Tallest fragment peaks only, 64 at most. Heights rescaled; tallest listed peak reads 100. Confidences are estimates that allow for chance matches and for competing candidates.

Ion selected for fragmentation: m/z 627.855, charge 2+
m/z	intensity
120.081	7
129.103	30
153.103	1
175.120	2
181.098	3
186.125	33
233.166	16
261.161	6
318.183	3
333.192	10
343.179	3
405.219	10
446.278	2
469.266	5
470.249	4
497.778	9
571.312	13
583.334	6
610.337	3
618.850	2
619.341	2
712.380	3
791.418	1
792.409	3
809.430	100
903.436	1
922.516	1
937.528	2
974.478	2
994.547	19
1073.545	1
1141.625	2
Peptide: LFGKPELHGTR
Assignment confidence: firm, 99%
Modified residues: none
Share of listed intensity explained: 85%
Backbone bonds with an ion: 9 of 10
Source protein: Formate-dependent phosphoribosylglycinamide formyltransferase (purT, A0A4P6HHF1)
Measured neutral mass: 1253.695 Da
Order taken from the database: G9-T10
Fragment matches: 175.120 [y1] | 333.192 [y3] | 470.249 [y4] | 583.334 [y5] | 712.380 [y6] | 809.430 [y7] | 405.219 [y7²⁺] | 937.528 [y8] | 469.266 [y8²⁺] | 994.547 [y9] | 497.778 [y9²⁺] | 1141.625 [y10] | 571.312 [y10²⁺] | 261.161 [b2] | 318.183 [b3] | 446.278 [b4] | 922.516 [b8] | 791.418 [y7-H2O] | 792.409 [y7-NH3] | 233.166 [a2] | 618.850 [prec-H2O²⁺] | 619.341 [prec-NH3²⁺] | 186.125 [int(GK)] | 120.081 [imm(F)]

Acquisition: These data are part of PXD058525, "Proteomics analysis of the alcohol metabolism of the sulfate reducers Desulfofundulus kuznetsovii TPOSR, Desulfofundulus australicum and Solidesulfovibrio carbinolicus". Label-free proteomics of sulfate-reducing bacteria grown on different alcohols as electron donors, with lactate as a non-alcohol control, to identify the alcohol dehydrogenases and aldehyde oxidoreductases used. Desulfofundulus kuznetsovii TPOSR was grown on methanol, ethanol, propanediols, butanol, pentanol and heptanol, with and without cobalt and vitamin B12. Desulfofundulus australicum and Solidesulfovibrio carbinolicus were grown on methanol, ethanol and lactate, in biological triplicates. Sample conditions: material: cells; genotype: wild type; treatment: electron donor: methanol; dose: 20 mM; medium: sulfate basal medium with cobalt and vitamin B12; time: mid-exponential phase. Proteins were proteolysed with trypsin. The instrument was Orbitrap Exploris 480, and the fragmentation method was HCD.